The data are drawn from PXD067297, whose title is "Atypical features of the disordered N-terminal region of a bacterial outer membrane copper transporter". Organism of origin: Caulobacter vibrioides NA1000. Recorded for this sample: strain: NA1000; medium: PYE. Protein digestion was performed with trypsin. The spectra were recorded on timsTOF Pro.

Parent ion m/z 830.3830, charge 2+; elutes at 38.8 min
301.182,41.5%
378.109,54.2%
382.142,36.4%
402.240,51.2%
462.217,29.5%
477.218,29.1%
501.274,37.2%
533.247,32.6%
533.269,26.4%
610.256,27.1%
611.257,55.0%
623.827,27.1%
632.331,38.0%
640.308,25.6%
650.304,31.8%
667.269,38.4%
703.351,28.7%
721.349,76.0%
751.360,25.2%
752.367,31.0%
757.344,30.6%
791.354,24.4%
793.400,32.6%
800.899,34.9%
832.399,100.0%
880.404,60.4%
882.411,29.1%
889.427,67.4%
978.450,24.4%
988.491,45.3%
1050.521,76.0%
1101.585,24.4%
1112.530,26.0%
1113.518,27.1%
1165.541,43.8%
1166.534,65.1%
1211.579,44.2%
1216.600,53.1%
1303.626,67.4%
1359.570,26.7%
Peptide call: SMYLDGLEDAYTPGK 0.99
Modified residues: none
Error: +1.0 ppm
Matched intensity: 32%
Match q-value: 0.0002
Taxon: Caulobacter vibrioides
Measured neutral mass: 1658.751 Da
Termini: one end was not made by the enzyme
Order taken from the database: S1-M2, D9-Y11, P13-K15
What each peak is: {"301.182": "y3", "402.240": "y4", "751.360": "y7", "880.404": "y8", "1050.521": "y10", "1165.541": "y11", "721.349": "y13^2+", "382.142": "b3", "610.256": "b5", "667.269": "b6", "1359.570": "b12", "477.218": "b4-H2O"}